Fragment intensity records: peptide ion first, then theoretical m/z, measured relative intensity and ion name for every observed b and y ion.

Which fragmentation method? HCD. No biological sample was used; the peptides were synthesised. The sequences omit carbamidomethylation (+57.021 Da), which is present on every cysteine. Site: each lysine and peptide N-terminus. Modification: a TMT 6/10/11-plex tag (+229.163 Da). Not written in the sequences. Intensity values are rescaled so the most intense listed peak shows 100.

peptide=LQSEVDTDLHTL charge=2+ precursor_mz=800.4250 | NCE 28
343.254: 10 <b1+>
370.208: 44 <y3+>
471.313: 13 <b2+>
483.293: 22 <y4+>
684.354: 100 <b10++>
687.387: 11 <b4+>
699.367: 21 <y6+>
734.878: 73 <b11++>
786.456: 13 <b5+>
901.483: 35 <b6+>
1117.557: 87 <b8+>
1230.641: 91 <b9+>

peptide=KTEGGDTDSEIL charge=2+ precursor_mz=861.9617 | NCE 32
132.102: 1 <y1+>
245.186: 4 <y2+>
523.798: 25 <b6++>
574.322: 3 <b7++>
587.428: 2 <b1+>
631.835: 41 <b8++>
675.351: 15 <b9++>
739.872: 100 <b10++>
796.414: 30 <b11++>
817.518: 2 <b3+>
1046.588: 2 <b6+>
1262.663: 2 <b8+>
1478.738: 2 <b10+>

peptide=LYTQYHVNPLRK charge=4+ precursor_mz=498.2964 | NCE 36
343.254: 32 <b1+>
364.900: 31 <y7+++>
371.760: 12 <y4++>
376.276: 27 <y1+>
419.254: 5 <y8+++>
428.782: 28 <y5++>
478.316: 96 <y6++>
506.318: 47 <b2+>
518.277: 10 <b6++>
546.846: 100 <y7++>
549.977: 3 <y11+++>
567.811: 4 <b7++>
607.365: 37 <b3+>
624.832: 14 <b8++>
628.377: 48 <y8++>
692.407: 12 <y9++>
735.424: 51 <b4+>
742.514: 5 <y4+>
742.930: 6 <y10++>
824.462: 5 <y11++>
898.487: 27 <b5+>
955.625: 3 <y6+>

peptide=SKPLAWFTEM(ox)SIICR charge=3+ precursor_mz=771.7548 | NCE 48
175.119: 80 <y1+>
317.202: 49 <b1+>
335.150: 27 <y2+>
337.734: 52 <b2++>
386.260: 23 <b3++>
442.802: 98 <b4++>
448.234: 21 <y3+>
478.321: 100 <b5++>
561.318: 23 <y4+>
571.360: 35 <b6++>
644.895: 14 <b7++>
648.350: 21 <y5+>
674.460: 28 <b2+>
695.418: 5 <b8++>
759.940: 2 <b9++>
771.513: 7 <b3+>
884.597: 15 <b4+>
955.634: 12 <b5+>
1141.713: 2 <b6+>

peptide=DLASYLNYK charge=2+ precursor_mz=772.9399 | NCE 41
345.197: 100 <b1+>
376.276: 31 <y1+>
458.281: 42 <b2+>
529.318: 40 <b3+>
539.339: 23 <y2+>
616.350: 45 <b4+>
653.382: 20 <y3+>
766.466: 10 <y4+>
779.414: 22 <b5+>
892.498: 10 <b6+>
929.529: 4 <y5+>
1006.541: 8 <b7+>
1016.561: 5 <y6+>
1087.599: 3 <y7+>
1169.604: 1 <b8+>
1200.683: 2 <y8+>

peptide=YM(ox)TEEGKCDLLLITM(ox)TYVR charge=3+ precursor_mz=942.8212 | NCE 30
175.119: 43 <y1+>
393.234: 14 <b1+>
794.873: 100 <b9++>
851.415: 29 <b10++>
907.957: 29 <b11++>
964.531: 57 <y14++>
1012.550: 14 <y8+>
1021.041: 29 <b13++>
1093.574: 14 <y16++>
1238.718: 29 <y10+>

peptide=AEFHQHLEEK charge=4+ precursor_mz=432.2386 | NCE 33
301.207: 19 <b1+>
327.170: 11 <b6+++>
357.692: 16 <b4++>
364.864: 3 <b7+++>
376.276: 90 <y1+>
383.879: 7 <y7+++>
407.879: 9 <b8+++>
421.722: 50 <b5++>
430.250: 69 <b2+>
432.901: 4 <y8+++>
442.756: 7 <y5++>
450.893: 3 <b9+++>
490.251: 83 <b6++>
505.318: 100 <y2+>
506.785: 2 <y6++>
546.793: 10 <b7++>
575.314: 5 <y7++>
577.318: 35 <b3+>
611.314: 7 <b8++>
634.361: 61 <y3+>
713.370: 2 <y9++>
714.377: 32 <b4+>
747.445: 15 <y4+>
842.436: 53 <b5+>
884.504: 5 <y5+>

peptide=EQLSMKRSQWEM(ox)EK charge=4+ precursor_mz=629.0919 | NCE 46
359.213: 61 <b1+>
376.276: 81 <y1+>
391.202: 4 <y4++>
444.600: 4 <b7+++>
473.611: 2 <b8+++>
484.241: 11 <y5++>
487.271: 87 <b2+>
505.318: 46 <y2+>
516.297: 10 <b9+++>
578.324: 6 <b10+++>
588.347: 100 <b6++>
600.355: 37 <b3+>
621.338: 10 <b11+++>
652.354: 4 <y3+>
687.387: 56 <b4+>
709.913: 16 <b8++>
781.396: 9 <y4+>
818.428: 16 <b5+>
931.503: 11 <b11++>
967.476: 10 <y5+>
1069.542: 18 <b13++>

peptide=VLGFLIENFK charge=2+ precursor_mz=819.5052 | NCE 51
329.239: 100 <b1+>
376.276: 20 <y1+>
442.323: 45 <b2+>
499.344: 84 <b3+>
523.344: 9 <y2+>
637.387: 5 <y3+>
646.413: 41 <b4+>
759.497: 13 <b5+>
766.430: 3 <y4+>
872.581: 2 <b6+>

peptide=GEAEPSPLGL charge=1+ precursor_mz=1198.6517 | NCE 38
189.123: 1 <y2+>
287.192: 13 <b1+>
302.207: 4 <y3+>
399.260: 26 <y4+>
416.234: 68 <b2+>
486.292: 7 <y5+>
487.271: 58 <b3+>
583.345: 5 <y6+>
616.314: 100 <b4+>
713.367: 19 <b5+>
800.399: 20 <b6+>
897.452: 1 <b7+>
1010.536: 4 <b8+>
1067.557: 2 <b9+>